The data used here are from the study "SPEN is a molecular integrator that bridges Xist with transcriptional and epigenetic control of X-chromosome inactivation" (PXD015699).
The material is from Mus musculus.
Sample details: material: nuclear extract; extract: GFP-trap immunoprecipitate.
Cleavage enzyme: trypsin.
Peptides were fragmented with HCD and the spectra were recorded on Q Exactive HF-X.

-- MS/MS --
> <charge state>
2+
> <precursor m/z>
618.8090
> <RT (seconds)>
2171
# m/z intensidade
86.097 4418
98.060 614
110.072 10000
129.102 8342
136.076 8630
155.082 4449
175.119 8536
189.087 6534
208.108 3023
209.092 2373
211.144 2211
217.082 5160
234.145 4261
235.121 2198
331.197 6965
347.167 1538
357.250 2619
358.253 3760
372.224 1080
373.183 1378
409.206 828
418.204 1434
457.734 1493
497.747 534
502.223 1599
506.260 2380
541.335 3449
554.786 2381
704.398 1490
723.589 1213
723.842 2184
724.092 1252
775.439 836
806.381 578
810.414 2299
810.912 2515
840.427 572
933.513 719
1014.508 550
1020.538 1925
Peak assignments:
  234.145 y(2)
  331.197 y(3)
  541.335 y(5)
  704.398 y(6)
  775.439 y(7)
  933.513 y(9)
  1020.538 y(10)
  217.082 b(2)
  129.102 y(1)-H2O
  189.087 a(2)
  86.097 immonium L/I
  136.076 immonium Y
Hits: {"SESGTAYPLPSK": 0.99}
Mods: none | Formula: C54H85N13O20 | Calculated monoisotopic mass: 1235.6034 Da | Error: +0.1 ppm | Matched intensity: 45% | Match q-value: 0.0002 | Source protein: Protein TANC1 (Tanc1, Q0VGY8) | Neutral mass: 1235.603 Da | Order not fixed by the main ion series: S1-E2, G4-T5, P8-L9, S11-K12